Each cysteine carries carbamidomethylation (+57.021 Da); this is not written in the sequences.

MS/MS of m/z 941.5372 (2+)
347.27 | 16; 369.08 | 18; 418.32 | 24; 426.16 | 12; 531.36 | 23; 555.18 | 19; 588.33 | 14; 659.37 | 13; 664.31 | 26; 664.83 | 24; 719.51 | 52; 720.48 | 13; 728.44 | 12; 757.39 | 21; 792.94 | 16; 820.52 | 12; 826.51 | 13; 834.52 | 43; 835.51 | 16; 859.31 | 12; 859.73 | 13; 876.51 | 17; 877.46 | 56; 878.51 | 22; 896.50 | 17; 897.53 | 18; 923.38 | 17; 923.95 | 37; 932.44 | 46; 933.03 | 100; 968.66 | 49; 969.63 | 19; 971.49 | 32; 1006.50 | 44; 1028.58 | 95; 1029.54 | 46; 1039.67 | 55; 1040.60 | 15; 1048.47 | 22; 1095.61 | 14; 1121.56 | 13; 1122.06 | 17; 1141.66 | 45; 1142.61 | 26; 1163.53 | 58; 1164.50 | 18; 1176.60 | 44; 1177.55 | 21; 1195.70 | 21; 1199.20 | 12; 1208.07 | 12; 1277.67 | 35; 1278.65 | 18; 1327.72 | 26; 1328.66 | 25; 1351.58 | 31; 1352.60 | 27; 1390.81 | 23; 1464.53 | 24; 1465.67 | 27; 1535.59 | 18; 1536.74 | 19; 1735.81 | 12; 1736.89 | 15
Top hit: TLTVGNTGVAPLVATAGALR
Confidence: good
Mods: none | Elemental formula: C82H144N24O26 | Cleavages seen: 6 of 19 | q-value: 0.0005 | Protein: Uncharacterized protein (AB1Y20_020721, A0AB34JY77) | Species: Prymnesium parvum | Measured neutral mass: 1881.060 Da
Fragment matches:
347.27 | 16 = none; 369.08 | 18 = none; 418.32 | 24 = none; 426.16 | 12 = none; 531.36 | 23 = none; 555.18 | 19 = none; 588.33 | 14 = y(6); 659.37 | 13 = y(7); 664.31 | 26 = none; 664.83 | 24 = none; 719.51 | 52 = none; 720.48 | 13 = none; 728.44 | 12 = none; 757.39 | 21 = none; 792.94 | 16 = none; 820.52 | 12 = none; 826.51 | 13 = b(9)-17; 834.52 | 43 = y(18)^2+; 835.51 | 16 = none; 859.31 | 12 = none; 859.73 | 13 = none; 876.51 | 17 = none; 877.46 | 56 = none; 878.51 | 22 = none; 896.50 | 17 = b(10)-18; 897.53 | 18 = b(10)-17; 923.38 | 17 = none; 923.95 | 37 = none; 932.44 | 46 = none; 933.03 | 100 = precursor-18^2+; 968.66 | 49 = y(10); 969.63 | 19 = y(10) 13C; 971.49 | 32 = none; 1006.50 | 44 = none; 1028.58 | 95 = none; 1029.54 | 46 = none; 1039.67 | 55 = y(11); 1040.60 | 15 = y(11) 13C; 1048.47 | 22 = none; 1095.61 | 14 = none; 1121.56 | 13 = none; 1122.06 | 17 = none; 1141.66 | 45 = none; 1142.61 | 26 = none; 1163.53 | 58 = none; 1164.50 | 18 = none; 1176.60 | 44 = none; 1177.55 | 21 = none; 1195.70 | 21 = y(13); 1199.20 | 12 = none; 1208.07 | 12 = none; 1277.67 | 35 = b(14)-17; 1278.65 | 18 = b(14)-17 13C; 1327.72 | 26 = none; 1328.66 | 25 = none; 1351.58 | 31 = none; 1352.60 | 27 = none; 1390.81 | 23 = none; 1464.53 | 24 = none; 1465.67 | 27 = none; 1535.59 | 18 = none; 1536.74 | 19 = none; 1735.81 | 12 = none; 1736.89 | 15 = none

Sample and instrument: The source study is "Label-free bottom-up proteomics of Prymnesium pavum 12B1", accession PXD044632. organism=Prymnesium parvum. Conditions of this sample: strain: 12B1; material: lyophilized cell pellet; extract: tryptic peptides (urea/SDS lysate). Protease for the digest: trypsin. MS/MS on Orbitrap Fusion, fragmentation by CID. MS2 resolution: low (0.5 m/z tolerance).